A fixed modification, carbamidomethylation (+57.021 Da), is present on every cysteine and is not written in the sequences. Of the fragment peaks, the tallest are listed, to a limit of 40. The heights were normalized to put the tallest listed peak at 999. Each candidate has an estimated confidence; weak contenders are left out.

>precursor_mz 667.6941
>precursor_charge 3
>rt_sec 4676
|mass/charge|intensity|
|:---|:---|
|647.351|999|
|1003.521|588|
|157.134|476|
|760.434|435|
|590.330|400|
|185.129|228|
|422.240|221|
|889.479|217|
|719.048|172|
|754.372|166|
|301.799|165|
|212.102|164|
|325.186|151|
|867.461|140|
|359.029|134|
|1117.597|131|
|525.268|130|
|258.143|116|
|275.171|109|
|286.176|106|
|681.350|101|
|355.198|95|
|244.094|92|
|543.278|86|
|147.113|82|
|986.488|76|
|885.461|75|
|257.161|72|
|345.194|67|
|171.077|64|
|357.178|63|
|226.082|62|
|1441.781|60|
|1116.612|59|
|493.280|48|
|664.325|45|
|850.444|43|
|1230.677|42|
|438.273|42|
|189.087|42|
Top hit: ALTSSTPNLLNELGPAFQK [near certain, 99%]
Formula: C89H145N23O29
Calculated monoisotopic mass: 2000.0579 Da
Precursor mass error: +1.3 ppm
Share of listed intensity explained: 83%
Organism: Sordaria macrospora
Stretches of unproven order: A1-L2, S4-L9
What each peak is: y(1)+ (147.113); a(2)+ (157.134); int TS-H2O (171.077); b(2)+ (185.129); int TS (189.087); int PN (212.102); int NE-H2O (226.082); int NE (244.094); y(2)-H2O+ (257.161); y(2)-NH3+ (258.143); y(2)+ (275.171); b(3)+ (286.176); int PNL (325.186); b(4)-H2O+ (355.198); int LNE (357.178); y(3)+ (422.240); int PNLL (438.273); y(4)+ (493.280); b(6)-H2O+ (543.278); y(5)+ (590.330); y(6)+ (647.351); b(8)-H2O+ (754.372); y(7)+ (760.434); b(9)-H2O+ (867.461); b(9)+ (885.461); y(8)+ (889.479); y(9)-NH3+ (986.488); y(9)+ (1003.521); y(10)+ (1116.612)

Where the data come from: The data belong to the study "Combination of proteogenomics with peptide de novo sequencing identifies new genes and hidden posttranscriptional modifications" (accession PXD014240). Organism of origin: Sordaria macrospora. The sample: strain: R19027 (wild type); genotype: wild type; genome: PRJNA391581; material: mycelium; time: 7 days; medium: BMM liquid medium; method: trypsin digestion, pH 8. Proteins were cut into peptides with trypsin.